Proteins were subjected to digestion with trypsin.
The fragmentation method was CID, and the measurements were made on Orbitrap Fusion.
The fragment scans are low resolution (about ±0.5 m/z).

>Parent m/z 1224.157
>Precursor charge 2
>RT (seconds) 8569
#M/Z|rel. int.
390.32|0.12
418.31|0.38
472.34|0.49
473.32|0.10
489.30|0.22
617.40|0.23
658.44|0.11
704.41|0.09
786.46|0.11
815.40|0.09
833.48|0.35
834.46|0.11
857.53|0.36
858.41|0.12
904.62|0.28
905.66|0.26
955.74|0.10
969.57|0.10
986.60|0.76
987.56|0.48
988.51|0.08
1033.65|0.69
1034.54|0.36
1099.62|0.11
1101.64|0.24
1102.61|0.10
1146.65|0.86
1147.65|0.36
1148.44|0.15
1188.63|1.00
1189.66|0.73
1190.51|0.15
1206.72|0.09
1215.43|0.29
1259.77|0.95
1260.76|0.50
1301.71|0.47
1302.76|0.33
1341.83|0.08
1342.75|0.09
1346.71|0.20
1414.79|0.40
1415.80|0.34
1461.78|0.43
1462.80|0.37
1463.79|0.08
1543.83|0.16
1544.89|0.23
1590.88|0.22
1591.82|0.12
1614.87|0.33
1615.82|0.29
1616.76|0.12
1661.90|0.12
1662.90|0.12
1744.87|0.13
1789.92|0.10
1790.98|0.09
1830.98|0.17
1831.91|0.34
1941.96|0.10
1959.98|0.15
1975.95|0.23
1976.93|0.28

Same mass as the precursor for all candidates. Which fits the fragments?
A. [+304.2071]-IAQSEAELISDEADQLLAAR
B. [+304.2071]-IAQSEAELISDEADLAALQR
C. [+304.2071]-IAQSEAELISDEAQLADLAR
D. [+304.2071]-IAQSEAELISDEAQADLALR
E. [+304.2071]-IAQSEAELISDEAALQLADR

D, sequence [+304.2071]-IAQSEAELISDEAQADLALR.

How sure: very strong
Ions assigned:
  472.34 y4
  658.44 y6
  786.46 y7
  857.53 y8
  986.60 y9
  1101.64 y10
  1188.63 y11
  1301.71 y12
  1414.79 y13
  1543.83 y14
  1614.87 y15
  1830.98 y17
  418.31 b1
  489.30 b2
  617.40 b3
  704.41 b4
  833.48 b5
  904.62 b6
  1033.65 b7
  1146.65 b8
  1259.77 b9
  1346.71 b10
  1461.78 b11
  1590.88 b12
  1661.90 b13
  1789.92 b14
  1975.95 b16
  969.57 y9-17
  1941.96 y18-17
  815.40 b5-18
  390.32 a1
  1215.43 p-18^2+
  473.32 y4 iso1
  834.46 b5 iso1
  858.41 y8 iso1
  987.56 y9 iso1
  1034.54 b7 iso1
  1102.61 y10 iso1
  1147.65 b8 iso1
  1189.66 y11 iso1
  1260.76 b9 iso1
  1302.76 y12 iso1
  1415.80 y13 iso1
  1462.80 b11 iso1
  1591.82 b12 iso1
  1615.82 y15 iso1
  1662.90 b13 iso1
  1790.98 b14 iso1
  1976.93 b16 iso1